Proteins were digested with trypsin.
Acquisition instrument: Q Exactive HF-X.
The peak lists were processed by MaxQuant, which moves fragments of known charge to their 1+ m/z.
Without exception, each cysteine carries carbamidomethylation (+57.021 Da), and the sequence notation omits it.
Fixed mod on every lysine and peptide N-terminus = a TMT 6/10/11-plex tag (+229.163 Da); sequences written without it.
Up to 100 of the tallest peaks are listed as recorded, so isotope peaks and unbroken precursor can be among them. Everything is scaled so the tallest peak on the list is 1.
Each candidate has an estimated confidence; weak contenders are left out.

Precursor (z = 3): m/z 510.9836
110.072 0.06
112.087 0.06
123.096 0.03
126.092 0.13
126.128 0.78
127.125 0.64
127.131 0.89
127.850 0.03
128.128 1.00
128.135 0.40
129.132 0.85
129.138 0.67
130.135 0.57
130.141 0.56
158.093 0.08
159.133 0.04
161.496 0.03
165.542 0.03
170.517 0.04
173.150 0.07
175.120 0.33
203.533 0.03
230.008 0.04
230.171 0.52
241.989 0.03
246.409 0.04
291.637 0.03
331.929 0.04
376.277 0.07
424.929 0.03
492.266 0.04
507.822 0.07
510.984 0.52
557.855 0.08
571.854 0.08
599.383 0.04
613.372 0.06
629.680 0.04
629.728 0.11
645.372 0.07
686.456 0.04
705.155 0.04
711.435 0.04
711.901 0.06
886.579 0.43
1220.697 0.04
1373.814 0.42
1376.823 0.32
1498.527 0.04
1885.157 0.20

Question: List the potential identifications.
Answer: AKLDQQTLR
Confidence: strong
Alternative assignments: nothing close

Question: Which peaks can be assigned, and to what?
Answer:
128.128 → reporter
127.131 → reporter
129.132 → reporter
126.128 → reporter
129.138 → reporter
127.125 → reporter
130.135 → reporter
130.141 → reporter
510.984 → parent(3+)
230.171 → cleaved tag
886.579 → b4
128.135 → reporter
175.120 → y1
571.854 → b6(2+)
158.093 → y1-NH3
645.372 → y5
507.822 → b5(2+)
112.087 → R-NH3 immonium
613.372 → b7-H2O(2+)

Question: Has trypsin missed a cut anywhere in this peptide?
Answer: It contains 1, located after K2.